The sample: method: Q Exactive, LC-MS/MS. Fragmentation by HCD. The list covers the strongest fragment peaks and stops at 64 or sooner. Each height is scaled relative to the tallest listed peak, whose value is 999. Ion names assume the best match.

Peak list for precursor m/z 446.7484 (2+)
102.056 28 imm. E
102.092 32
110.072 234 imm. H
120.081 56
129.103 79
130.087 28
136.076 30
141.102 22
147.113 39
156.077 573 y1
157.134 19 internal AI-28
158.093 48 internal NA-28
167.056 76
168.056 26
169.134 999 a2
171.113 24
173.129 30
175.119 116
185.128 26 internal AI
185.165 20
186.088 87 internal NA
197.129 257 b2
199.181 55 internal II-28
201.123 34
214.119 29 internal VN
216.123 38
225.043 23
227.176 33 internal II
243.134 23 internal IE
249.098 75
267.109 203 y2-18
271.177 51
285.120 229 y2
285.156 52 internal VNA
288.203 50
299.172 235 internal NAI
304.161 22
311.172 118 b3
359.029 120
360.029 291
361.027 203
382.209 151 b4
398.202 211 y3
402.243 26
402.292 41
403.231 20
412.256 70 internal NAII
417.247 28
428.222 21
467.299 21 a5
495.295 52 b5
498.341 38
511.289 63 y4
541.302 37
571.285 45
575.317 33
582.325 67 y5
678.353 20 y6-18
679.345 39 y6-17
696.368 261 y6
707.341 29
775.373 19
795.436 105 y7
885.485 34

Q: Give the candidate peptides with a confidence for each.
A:
  PVNAIIEH, 99%

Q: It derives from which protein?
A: Staphylococcal nuclease domain-containing protein 1 (SND1, Q7KZF4), residues 194 to 201.